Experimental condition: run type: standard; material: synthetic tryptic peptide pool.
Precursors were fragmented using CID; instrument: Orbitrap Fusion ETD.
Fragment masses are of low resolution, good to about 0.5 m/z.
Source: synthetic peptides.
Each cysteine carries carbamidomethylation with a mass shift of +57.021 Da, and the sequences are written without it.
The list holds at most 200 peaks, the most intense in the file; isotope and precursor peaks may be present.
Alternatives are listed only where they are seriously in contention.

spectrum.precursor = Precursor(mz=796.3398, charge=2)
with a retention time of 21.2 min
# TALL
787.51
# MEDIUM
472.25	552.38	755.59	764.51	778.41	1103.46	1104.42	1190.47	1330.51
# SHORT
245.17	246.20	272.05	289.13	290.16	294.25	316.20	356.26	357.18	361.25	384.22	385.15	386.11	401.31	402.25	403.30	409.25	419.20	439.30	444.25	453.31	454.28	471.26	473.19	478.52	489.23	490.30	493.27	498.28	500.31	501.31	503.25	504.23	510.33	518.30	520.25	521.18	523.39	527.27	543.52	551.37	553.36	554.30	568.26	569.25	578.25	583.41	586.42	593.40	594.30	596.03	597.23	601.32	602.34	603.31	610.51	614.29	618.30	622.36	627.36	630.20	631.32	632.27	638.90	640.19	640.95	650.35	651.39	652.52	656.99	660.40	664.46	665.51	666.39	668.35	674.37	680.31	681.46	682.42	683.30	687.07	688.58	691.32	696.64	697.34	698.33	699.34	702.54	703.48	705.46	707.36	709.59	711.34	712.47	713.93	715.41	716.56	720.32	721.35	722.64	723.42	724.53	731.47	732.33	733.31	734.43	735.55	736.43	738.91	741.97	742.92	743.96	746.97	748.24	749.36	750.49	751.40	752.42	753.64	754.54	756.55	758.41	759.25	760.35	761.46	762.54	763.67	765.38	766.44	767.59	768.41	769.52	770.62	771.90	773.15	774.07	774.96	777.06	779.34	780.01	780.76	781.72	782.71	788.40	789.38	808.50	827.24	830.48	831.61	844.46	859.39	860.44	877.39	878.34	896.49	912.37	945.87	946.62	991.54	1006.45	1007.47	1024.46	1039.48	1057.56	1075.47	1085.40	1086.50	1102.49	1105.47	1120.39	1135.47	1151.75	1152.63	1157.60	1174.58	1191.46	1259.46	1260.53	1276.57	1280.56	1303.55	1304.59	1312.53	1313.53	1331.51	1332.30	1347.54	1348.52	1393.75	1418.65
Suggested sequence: QCLSPEEM[+15.9949]ERAPE (confidence 99%)
Molecular formula: C63H102N18O26S2
Calculated monoisotopic mass: 1590.6654 Da
Share of listed intensity explained: 49%
Bonds covered: 10 of 12
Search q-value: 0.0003
Peptide ends: one end was not made by the enzyme
Residues the ladder does not order: P5-E6, P12-E13
What each peak is:
| m/z | ion |
|---|---|
| 245.17 | y2 |
| 289.13 | b2 |
| 316.20 | y3 |
| 385.15 | b3-NH3 |
| 386.11 | b3-NH3 iso1 |
| 402.25 | b3 |
| 403.30 | b3 iso1 |
| 454.28 | y4-H2O |
| 471.26 | b4-H2O |
| 472.25 | y4 |
| 473.19 | y4 iso1 |
| 489.23 | b4 |
| 490.30 | b4 iso1 |
| 552.38 | y9²⁺ |
| 601.32 | y5 |
| 602.34 | y5 iso1 |
| 697.34 | b6-H2O |
| 698.33 | b6-H2O iso1 |
| 732.33 | y12²⁺ |
| 748.24 | y6 |
| 749.36 | y6 iso1 |
| 787.51 | p-H2O²⁺ |
| 859.39 | y7-H2O |
| 860.44 | y7-H2O iso1 |
| 877.39 | y7 |
| 878.34 | y7 iso1 |
| 1103.46 | y9 |
| 1104.42 | y9 iso1 |
| 1190.47 | y10 |
| 1191.46 | y10 iso1 |
| 1259.46 | b10-NH3 |
| 1260.53 | b10-NH3 iso1 |
| 1303.55 | y11 |
| 1304.59 | y11 iso1 |
| 1330.51 | b11-NH3 |
| 1331.51 | b11-NH3 iso1 |
| 1347.54 | b11 |
| 1348.52 | b11 iso1 |